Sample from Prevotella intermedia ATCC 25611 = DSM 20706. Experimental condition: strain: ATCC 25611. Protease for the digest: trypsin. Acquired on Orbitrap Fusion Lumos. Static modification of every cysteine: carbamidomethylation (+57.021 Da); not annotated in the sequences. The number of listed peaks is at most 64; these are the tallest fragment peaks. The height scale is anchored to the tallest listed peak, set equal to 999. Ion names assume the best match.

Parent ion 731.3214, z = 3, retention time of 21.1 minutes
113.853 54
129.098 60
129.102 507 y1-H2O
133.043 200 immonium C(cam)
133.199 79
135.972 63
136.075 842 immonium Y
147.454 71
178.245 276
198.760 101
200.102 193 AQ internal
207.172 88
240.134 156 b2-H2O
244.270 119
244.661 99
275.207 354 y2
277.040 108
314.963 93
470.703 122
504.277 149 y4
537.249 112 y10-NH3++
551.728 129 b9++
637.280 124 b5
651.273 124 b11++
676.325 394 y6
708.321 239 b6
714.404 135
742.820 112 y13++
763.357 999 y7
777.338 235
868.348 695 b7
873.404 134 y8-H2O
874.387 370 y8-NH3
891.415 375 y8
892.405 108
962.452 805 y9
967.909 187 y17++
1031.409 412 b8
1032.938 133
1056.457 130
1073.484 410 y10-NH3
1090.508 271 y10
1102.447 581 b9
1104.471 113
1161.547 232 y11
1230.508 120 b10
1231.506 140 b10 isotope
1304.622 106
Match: KETYDACYAQAQSGDNDKK
Assignment confidence: very high
Also possible: n/a
Elemental formula: C90H138N26O36S
Mass error: -2.9 ppm
Matched intensity: 80%
Bond coverage: 12 of 18
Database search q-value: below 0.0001
Source protein: Polyribonucleotide nucleotidyltransferase (pnp, A0A2M8M989)
Residues: 249-267
Organism: Prevotella intermedia
Precursor neutral mass: 2190.942 Da